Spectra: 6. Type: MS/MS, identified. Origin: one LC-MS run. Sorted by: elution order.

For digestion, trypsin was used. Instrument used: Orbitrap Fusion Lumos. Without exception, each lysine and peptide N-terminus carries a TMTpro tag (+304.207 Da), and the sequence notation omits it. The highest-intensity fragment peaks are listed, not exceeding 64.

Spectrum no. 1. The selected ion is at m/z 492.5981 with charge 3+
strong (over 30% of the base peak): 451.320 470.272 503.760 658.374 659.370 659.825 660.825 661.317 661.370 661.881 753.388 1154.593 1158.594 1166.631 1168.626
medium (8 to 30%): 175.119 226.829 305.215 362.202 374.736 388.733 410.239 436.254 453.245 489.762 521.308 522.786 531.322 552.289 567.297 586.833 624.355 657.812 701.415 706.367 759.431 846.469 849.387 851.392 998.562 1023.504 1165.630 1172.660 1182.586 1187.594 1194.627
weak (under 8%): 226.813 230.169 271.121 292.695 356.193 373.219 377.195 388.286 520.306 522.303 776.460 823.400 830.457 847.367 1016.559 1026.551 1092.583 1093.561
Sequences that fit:
1. MMRPGEPPTR	0.99
Modifications: only the fixed ones | Bonds covered: 6 of 9 | Stretches of unproven order: P4-E6, P8-T9
Interpreted peaks:
m/z 175.119: y1
m/z 373.219: y3
m/z 470.272: y4
m/z 753.388: y7
m/z 377.195: y7++
m/z 436.254: b1
m/z 567.297: b2
m/z 362.202: b3++
m/z 503.760: b6++
m/z 552.289: b7++
m/z 356.193: y3-NH3
m/z 453.245: y4-NH3
m/z 1023.504: y9-NH3
m/z 706.367: b3-NH3
m/z 305.215: cleaved tag
Another precursor seems to contribute: RSVESYK [z=3] - y1 451.320, y3 701.415, b4 776.460, y4 830.457, y6 1016.559, b6 1026.551

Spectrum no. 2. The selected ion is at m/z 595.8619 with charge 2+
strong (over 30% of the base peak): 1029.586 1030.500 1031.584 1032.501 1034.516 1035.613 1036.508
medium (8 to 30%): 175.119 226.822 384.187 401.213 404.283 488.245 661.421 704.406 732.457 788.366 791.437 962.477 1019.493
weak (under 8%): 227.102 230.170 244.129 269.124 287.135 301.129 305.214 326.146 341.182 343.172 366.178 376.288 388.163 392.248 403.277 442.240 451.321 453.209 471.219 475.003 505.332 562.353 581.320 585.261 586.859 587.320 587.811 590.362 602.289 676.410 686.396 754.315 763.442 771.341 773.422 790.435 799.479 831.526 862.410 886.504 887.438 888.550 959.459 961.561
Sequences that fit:
1. SIGVAVGQR	0.90
Modifications: only the fixed ones | Bonds covered: 8 of 8 | Stretches of unproven order: none
Interpreted peaks:
m/z 175.119: y1
m/z 686.396: y7
m/z 799.479: y8
m/z 392.248: b1
m/z 505.332: b2
m/z 562.353: b3
m/z 661.421: b4
m/z 732.457: b5
m/z 831.526: b6
m/z 888.550: b7
m/z 343.172: y3-NH3
m/z 442.240: y4-NH3
m/z 586.859: prec-H2O++
m/z 305.214: cleaved tag
Another precursor seems to contribute: VWNSPER [z=2] - y3 401.213, y4 488.245, b2 590.362, y5 602.289, b3 704.406, y6 788.366, b4 791.437

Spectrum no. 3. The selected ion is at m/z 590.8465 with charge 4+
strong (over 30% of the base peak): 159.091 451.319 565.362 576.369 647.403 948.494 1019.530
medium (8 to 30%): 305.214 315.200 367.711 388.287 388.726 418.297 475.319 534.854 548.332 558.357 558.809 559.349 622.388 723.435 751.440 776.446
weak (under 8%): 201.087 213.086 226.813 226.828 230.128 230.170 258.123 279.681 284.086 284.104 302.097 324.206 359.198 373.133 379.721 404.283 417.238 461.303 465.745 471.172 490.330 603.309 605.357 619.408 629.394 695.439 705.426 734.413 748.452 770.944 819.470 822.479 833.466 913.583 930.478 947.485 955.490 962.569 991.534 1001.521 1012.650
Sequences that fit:
1. VAFTPDEEVGKGAK	0.90
Modifications: only the fixed ones | Bonds covered: 7 of 13 | Stretches of unproven order: D6-V9, G10-A13
Interpreted peaks:
m/z 451.319: y1
m/z 534.854: y5++
m/z 770.944: y9++
m/z 819.470: y10++
m/z 404.283: b1
m/z 475.319: b2
m/z 622.388: b3
m/z 723.435: b4
m/z 705.426: b4-H2O
m/z 695.439: a4
m/z 305.214: cleaved tag
Another precursor seems to contribute: LGTAEGDAWNK [z=3] - y2 565.362, b3 576.369, b4 647.403, y3 751.440, b5 776.446, y4 822.479, b6 833.466, b7 948.494, b8 1019.530

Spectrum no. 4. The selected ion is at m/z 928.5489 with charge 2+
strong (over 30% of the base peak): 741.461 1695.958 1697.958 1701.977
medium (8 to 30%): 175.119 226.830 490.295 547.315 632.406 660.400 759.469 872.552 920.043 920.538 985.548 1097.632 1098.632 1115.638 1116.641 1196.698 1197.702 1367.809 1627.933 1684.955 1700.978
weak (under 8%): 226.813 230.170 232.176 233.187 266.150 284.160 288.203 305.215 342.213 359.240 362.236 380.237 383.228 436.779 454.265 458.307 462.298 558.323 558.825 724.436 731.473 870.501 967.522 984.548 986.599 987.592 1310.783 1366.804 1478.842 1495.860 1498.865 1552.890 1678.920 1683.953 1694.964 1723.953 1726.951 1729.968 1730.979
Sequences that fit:
1. GQGIVLNEPSVVAIR	0.99
Modifications: only the fixed ones | Bonds covered: 12 of 14 | Stretches of unproven order: P9-V11
Interpreted peaks:
m/z 175.119: y1
m/z 288.203: y2
m/z 359.240: y3
m/z 458.307: y4
m/z 741.461: y7
m/z 870.501: y8
m/z 984.548: y9
m/z 1097.632: y10
m/z 1196.698: y11
m/z 1366.804: y13
m/z 362.236: b1
m/z 490.295: b2
m/z 547.315: b3
m/z 660.400: b4
m/z 759.469: b5
m/z 872.552: b6
m/z 986.599: b7
m/z 1115.638: b8
m/z 342.213: y3-NH3
m/z 724.436: y7-NH3
m/z 967.522: y9-NH3
m/z 462.298: a2
m/z 632.406: a4
m/z 731.473: a5
m/z 920.043: prec-NH3++
m/z 266.150: int. PSV-H2O
m/z 284.160: int. PSV
m/z 383.228: int. PSVV
m/z 454.265: int. PSVVA
m/z 305.215: cleaved tag
m/z 920.538: prec-NH3++ isotope
m/z 985.548: y9 isotope
m/z 1116.641: b8 isotope

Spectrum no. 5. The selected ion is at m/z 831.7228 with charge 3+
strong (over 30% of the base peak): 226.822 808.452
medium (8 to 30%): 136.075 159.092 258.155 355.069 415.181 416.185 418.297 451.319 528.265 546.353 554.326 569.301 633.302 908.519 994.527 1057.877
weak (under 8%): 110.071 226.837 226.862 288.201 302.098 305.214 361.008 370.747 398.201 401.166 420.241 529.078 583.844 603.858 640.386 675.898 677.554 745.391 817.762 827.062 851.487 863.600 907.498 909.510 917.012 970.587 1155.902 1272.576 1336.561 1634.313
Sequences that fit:
1. IQFDWYPTSDSTDPVDM[+15.9949]R	0.90
Modifications: oxidation on M17 | Bonds covered: 6 of 17 | Stretches of unproven order: F3-D4, P7-D13, P14-R18
Interpreted peaks:
m/z 633.302: y5
m/z 1336.561: y12
m/z 418.297: b1
m/z 546.353: b2
m/z 808.452: b4
m/z 994.527: b5
m/z 258.155: y2-CH4SO
m/z 569.301: y5-CH4SO
m/z 416.185: y7-H2O++
m/z 401.166: int. PTSD
m/z 136.075: imm(Y)
m/z 159.092: imm(W)
m/z 305.214: cleaved tag

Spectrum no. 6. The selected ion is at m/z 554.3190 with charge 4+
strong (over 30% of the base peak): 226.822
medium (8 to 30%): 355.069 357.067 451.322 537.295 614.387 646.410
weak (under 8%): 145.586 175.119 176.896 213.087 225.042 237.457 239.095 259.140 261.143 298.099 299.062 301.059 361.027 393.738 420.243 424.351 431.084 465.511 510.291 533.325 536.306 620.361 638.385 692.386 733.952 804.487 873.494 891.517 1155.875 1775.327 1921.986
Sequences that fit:
1. DILTGSIDGVPDIYK	0.99
Modifications: only the fixed ones | Bonds covered: 7 of 14 | Stretches of unproven order: T4-G5, I7-I13
Interpreted peaks:
m/z 451.322: y1
m/z 614.387: y2
m/z 420.243: b1
m/z 533.325: b2
m/z 646.410: b3
m/z 804.487: b5
m/z 891.517: b6
m/z 873.494: b6-H2O